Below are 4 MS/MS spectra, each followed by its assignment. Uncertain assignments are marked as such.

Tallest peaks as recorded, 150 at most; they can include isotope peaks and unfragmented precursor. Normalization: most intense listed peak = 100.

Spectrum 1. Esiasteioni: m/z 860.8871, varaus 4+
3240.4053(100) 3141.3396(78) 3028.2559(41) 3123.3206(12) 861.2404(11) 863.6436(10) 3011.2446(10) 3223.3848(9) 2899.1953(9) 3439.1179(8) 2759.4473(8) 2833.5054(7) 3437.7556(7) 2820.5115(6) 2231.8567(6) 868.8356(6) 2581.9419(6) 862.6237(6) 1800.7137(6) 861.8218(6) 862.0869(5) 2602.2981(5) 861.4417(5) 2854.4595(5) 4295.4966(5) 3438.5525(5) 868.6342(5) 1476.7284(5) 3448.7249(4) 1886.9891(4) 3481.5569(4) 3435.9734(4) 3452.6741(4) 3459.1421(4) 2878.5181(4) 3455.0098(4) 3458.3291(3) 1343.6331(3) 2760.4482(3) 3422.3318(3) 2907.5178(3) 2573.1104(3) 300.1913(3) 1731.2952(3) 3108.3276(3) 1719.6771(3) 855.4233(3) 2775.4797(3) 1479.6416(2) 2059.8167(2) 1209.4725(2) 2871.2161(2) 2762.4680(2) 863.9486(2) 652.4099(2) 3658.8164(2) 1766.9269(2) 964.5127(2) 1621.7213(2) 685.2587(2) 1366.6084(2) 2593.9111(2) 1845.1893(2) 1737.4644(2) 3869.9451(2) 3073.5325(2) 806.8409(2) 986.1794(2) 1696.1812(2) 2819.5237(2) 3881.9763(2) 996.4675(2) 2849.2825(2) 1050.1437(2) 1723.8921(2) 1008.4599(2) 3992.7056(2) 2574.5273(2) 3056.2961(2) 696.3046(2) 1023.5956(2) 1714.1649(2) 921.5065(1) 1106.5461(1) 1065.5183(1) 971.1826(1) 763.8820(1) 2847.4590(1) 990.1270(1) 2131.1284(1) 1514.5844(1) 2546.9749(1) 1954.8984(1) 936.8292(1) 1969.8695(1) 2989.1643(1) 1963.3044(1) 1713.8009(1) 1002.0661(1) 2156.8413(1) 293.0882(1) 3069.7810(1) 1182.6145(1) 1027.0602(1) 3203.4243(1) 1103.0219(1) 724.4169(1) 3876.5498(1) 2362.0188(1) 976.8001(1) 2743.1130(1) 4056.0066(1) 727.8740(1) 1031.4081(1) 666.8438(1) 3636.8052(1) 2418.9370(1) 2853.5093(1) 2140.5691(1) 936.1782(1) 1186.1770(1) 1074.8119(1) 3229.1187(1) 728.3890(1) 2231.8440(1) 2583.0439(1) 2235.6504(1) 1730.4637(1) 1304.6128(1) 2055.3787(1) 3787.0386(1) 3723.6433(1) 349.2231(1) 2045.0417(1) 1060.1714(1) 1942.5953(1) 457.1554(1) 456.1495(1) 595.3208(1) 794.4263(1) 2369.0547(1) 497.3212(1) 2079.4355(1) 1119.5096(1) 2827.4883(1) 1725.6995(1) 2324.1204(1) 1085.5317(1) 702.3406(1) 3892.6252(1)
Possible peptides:
1. SLVLQRPQTWGDC[Carbamidomethyl]VTWAC[Carbamidomethyl]HHWHTQYC[Carbamidomethyl]N (80%)
Precursor neutral mass: 3439.519 Da
Identified fragments:
293.0882 y2
456.1495 y3
685.2587 y5
1800.7137 y13
2059.8167 y15
2231.8567 y17
1209.4725 y18^2
3028.2559 y23
3141.3396 y24
3240.4053 y25
300.1913 b3
349.2231 b6^2
1023.5956 b9
1050.1437 b25^3
2156.8413 y16-18
3011.2446 y23-17
3123.3206 y24-18
3223.3848 y25-17
497.3212 internal-VLQR

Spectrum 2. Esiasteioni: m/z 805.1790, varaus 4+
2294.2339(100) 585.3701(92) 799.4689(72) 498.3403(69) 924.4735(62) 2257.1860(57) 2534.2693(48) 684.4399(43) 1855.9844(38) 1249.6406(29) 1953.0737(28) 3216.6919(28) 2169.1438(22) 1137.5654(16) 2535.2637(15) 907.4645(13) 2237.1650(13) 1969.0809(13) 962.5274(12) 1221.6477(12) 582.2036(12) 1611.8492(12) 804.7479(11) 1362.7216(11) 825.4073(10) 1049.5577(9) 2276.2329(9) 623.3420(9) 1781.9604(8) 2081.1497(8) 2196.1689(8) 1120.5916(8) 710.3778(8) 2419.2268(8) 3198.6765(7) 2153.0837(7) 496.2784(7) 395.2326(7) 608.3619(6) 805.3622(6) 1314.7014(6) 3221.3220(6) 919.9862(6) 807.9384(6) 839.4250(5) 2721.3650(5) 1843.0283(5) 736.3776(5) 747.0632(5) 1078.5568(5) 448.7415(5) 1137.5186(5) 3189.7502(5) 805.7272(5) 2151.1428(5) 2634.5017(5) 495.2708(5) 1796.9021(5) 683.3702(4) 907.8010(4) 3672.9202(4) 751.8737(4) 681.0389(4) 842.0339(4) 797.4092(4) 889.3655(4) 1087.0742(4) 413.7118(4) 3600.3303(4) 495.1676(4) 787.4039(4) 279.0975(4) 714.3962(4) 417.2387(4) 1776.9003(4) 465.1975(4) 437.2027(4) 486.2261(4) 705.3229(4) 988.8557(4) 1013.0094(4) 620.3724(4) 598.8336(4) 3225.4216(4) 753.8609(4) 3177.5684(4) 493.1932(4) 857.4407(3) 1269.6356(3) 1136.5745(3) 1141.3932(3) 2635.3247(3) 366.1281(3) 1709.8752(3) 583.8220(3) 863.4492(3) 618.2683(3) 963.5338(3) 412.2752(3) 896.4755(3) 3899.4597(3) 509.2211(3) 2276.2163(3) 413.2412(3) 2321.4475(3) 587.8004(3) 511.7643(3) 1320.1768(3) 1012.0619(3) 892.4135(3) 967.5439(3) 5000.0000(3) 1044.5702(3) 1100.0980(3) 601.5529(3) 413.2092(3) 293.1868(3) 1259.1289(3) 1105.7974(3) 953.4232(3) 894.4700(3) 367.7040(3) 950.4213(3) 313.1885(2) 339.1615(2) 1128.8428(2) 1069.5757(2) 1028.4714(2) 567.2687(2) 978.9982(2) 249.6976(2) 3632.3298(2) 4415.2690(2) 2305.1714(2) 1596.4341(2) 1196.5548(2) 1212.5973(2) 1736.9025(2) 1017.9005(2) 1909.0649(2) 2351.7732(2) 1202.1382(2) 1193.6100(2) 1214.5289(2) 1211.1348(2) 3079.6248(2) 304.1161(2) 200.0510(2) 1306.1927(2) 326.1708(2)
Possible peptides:
1. PFLHLC[Carbamidomethyl]GVPDLIGLLHGISESYDVSPLLR (99%)
Modifications: carbamidomethylation on C6; Elemental formula: C148H233N37O41S; Monoisotopic mass: 3216.7005 Da; Precursor neutral mass: 3216.687 Da
Identified fragments:
498.3403 y4
585.3701 y5
293.1868 y5^2
684.4399 y6
799.4689 y7
962.5274 y8
1049.5577 y9
1855.9844 y17
1969.0809 y18
2294.2339 y21
495.2708 b4
608.3619 b5
825.4073 b7
413.2092 b7^2
924.4735 b8
1249.6406 b11
1362.7216 b12
710.3778 b13^2
1953.0737 b18
2169.1438 b20
2419.2268 b22
2534.2693 b23
907.4645 b25^3
1781.9604 y16-17
919.9862 y17-17^2
2276.2329 y21-18
2151.1428 b20-18
797.4092 a7
896.4755 a8
1221.6477 a11
279.0975 internal-YD
304.1161 internal-SES
326.1708 internal-PDL
366.1281 internal-SYD
465.1975 internal-SYDV
495.1676 internal-ESYD
496.2784 internal-PDLIG
907.8010 b25^3+i
963.5338 y8+i
2535.2637 b23+i

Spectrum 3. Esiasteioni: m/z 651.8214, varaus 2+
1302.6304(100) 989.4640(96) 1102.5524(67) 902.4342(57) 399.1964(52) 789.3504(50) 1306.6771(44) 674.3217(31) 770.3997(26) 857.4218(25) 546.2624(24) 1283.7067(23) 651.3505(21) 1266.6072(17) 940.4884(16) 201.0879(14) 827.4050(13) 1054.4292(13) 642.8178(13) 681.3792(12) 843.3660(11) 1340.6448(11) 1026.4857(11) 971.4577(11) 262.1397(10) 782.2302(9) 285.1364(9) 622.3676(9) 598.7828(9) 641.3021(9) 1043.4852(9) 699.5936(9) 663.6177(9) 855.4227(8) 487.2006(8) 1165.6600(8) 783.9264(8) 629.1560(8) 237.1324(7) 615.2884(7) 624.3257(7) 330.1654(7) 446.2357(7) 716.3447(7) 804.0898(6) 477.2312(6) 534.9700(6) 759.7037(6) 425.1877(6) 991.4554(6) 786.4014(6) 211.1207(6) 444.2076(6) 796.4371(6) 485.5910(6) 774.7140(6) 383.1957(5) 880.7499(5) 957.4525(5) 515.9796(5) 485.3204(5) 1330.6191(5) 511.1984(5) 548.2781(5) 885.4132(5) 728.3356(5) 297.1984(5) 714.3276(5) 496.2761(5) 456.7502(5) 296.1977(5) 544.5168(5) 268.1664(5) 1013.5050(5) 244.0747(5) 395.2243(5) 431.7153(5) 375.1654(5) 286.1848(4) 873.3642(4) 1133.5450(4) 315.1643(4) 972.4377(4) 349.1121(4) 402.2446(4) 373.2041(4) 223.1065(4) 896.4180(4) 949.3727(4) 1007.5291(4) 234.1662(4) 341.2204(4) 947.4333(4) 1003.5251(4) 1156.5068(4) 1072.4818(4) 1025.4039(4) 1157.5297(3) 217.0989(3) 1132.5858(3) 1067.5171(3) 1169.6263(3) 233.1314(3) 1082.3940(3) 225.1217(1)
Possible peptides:
1. AELSLDQFHDK (99%)
Modifications: none; Elemental formula: C57H87N15O20; Monoisotopic mass: 1301.6252 Da; Precursor neutral mass: 1301.628 Da
Identified fragments:
262.1397 y2
399.1964 y3
546.2624 y4
674.3217 y5
789.3504 y6
902.4342 y7
989.4640 y8
1102.5524 y9
201.0879 b2
1156.5068 b10
885.4132 y7-17
971.4577 y8-18
972.4377 y8-17
383.1957 b4-18
496.2761 b5-18
642.8178 parent-18^2
1302.6304 parent
330.1654 internal-ELS
444.2076 internal-SLDQ

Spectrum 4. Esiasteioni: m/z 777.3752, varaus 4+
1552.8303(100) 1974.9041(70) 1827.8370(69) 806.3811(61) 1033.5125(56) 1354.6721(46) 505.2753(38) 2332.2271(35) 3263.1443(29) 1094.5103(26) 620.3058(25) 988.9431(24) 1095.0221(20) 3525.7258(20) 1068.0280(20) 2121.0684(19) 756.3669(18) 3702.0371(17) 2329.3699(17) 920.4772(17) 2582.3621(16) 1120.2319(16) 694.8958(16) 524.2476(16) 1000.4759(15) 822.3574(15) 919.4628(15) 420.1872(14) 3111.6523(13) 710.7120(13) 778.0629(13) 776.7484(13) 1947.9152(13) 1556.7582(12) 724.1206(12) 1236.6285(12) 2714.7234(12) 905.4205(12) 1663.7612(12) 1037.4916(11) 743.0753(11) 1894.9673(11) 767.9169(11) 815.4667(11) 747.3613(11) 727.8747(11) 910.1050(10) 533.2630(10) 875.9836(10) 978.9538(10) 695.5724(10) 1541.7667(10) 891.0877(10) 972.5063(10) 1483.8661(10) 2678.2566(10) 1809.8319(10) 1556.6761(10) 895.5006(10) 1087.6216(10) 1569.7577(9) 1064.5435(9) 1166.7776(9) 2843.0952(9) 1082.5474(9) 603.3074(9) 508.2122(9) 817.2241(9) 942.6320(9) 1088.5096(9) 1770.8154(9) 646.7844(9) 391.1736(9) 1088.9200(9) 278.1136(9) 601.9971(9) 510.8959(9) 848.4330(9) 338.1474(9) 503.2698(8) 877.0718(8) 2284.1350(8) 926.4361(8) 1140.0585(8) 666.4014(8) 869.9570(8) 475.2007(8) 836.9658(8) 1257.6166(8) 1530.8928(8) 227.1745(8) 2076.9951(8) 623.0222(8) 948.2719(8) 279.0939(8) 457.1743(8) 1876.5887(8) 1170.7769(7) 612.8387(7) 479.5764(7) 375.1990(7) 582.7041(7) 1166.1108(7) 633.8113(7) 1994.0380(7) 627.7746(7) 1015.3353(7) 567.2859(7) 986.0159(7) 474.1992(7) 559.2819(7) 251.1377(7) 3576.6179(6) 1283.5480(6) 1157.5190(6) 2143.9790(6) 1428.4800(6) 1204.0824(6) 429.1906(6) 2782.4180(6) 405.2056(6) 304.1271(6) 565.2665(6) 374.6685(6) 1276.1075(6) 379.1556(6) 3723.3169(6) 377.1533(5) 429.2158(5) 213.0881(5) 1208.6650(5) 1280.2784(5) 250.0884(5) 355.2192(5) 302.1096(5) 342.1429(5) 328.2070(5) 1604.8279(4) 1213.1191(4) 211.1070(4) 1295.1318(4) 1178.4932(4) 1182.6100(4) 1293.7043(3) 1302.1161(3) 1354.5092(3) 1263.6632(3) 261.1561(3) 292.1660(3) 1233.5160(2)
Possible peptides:
1. AISFHNIHNTFATGGSDGFVNIWDPFNK (90%)
Modifications: none; Elemental formula: C143H200N38O41; Monoisotopic mass: 3105.4733 Da; Precursor neutral mass: 3105.472 Da
Identified fragments:
261.1561 y2
505.2753 y4
620.3058 y5
806.3811 y6
919.4628 y7
1033.5125 y8
1276.1075 y23^2
920.4772 b8
756.3669 b14^2
1770.8154 b17
1827.8370 b18
1974.9041 b19
1037.4916 b20^2
1094.5103 b21^2
559.2819 b10-18^2
747.3613 b14-18^2
1809.8319 b18-18
905.4205 b18-18^2
978.9538 b19-18^2
474.1992 internal-DPFN

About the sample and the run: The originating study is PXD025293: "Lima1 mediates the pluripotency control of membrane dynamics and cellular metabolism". organism=Mus musculus. The study examines the role of Lima1 in mouse embryos and pluripotent stem cells, including its control by the naive pluripotency circuit and its function in membrane blebbing and mitochondrial energetics. This proteomics dataset identifies potential Lima1 interactors by proximity-dependent biotinylation followed by enrichment of biotinylated peptides. Peptides were produced with trypsin as the protease. The mass spectrometer used for acquisition was timsTOF Pro. Fragment peaks have been charge-reduced to 1+ wherever their charge could be determined.